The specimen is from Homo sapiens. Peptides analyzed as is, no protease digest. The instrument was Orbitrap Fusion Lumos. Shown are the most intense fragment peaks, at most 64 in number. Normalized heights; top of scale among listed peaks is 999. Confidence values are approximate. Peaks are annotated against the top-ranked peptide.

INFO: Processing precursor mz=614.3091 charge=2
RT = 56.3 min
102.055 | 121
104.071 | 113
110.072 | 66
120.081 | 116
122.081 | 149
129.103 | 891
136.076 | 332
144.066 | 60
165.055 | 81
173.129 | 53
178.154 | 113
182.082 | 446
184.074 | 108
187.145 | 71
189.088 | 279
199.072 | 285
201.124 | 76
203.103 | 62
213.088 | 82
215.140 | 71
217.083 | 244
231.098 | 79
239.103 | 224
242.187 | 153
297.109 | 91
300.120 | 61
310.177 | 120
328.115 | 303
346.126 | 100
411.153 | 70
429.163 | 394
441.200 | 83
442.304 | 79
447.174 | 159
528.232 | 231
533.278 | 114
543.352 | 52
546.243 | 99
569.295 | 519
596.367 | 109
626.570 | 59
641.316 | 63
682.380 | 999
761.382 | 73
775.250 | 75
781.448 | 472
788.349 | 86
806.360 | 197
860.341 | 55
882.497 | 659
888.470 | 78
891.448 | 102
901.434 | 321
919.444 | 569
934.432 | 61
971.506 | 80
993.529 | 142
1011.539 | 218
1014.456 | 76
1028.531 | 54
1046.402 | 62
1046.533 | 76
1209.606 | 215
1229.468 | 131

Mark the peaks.
182.082 -> y1, 239.103 -> y2, 441.200 -> y4, 569.295 -> y5, 682.380 -> y6, 781.448 -> y7, 882.497 -> y8, 1011.539 -> y9, 217.083 -> b2, 346.126 -> b3, 447.174 -> b4, 546.243 -> b5, 888.470 -> b8, 1046.533 -> b10, 993.529 -> y9-H2O, 199.072 -> b2-H2O, 328.115 -> b3-H2O, 429.163 -> b4-H2O, 528.232 -> b5-H2O, 641.316 -> b6-H2O, 971.506 -> b9-H2O, 1028.531 -> b10-H2O, 189.088 -> a2, 173.129 -> int(TV-CO), 201.124 -> int(TV), 203.103 -> int(TT), 213.088 -> int(TE-H2O), 231.098 -> int(TE), 242.187 -> int(LK), 442.304 -> int(TVLK), 102.055 -> immonium E, 136.076 -> immonium Y

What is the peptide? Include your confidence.
DTETVLKTTGY [99%]

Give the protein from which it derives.
ADP-ribosylation factor GTPase-activating protein 3 (ARFGAP3, Q9NP61), residues 386 to 396.

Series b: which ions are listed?
b2, b3, b4, b5, b8 and b10.

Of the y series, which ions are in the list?
y1, y2, y4, y5, y6, y7, y8 and y9.

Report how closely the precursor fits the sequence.
Referenced to the computed m/z of 614.3088, the error is +0.5 ppm.